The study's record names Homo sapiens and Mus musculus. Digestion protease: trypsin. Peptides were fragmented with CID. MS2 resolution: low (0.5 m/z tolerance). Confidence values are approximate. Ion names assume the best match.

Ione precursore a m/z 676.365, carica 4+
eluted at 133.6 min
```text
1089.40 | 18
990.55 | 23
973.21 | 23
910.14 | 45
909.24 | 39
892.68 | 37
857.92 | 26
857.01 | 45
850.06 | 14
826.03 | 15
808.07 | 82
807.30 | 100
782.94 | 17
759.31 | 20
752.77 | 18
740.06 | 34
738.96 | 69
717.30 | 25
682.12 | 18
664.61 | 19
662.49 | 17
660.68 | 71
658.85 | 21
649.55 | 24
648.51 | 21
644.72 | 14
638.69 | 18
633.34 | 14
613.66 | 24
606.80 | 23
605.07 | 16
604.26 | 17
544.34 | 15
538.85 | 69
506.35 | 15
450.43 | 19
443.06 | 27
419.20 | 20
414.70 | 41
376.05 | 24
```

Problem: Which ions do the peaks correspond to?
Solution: 419.20 -> y3; 538.85 -> y15+++; 544.34 -> b2; 604.26 -> y12++; 606.80 -> b14+++; 717.30 -> y6; 738.96 -> y14++; 759.31 -> b4; 807.30 -> y15++; 857.01 -> y16++; 892.68 -> y17++; 909.24 -> b14++; 990.55 -> b6; 1089.40 -> b7

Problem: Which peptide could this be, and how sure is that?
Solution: [TMT6plex]-QWSQC[Carbamidomethyl]AVHLRPPGAPAGLQPFR
Confidence in the match: 99%

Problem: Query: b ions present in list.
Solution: b2, b4, b6, b7 and b14.

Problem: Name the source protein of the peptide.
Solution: Kelch repeat and BTB domain-containing protein 11 (Kbtbd11, Q8BNW9, Mus musculus), residues 541 to 562.

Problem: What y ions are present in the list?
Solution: y3, y6, y12, y14, y15, y16 and y17.

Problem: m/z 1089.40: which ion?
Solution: mz=1089.40; ion=b7; description=the first 7 residues (QWSQCAV), charge 1+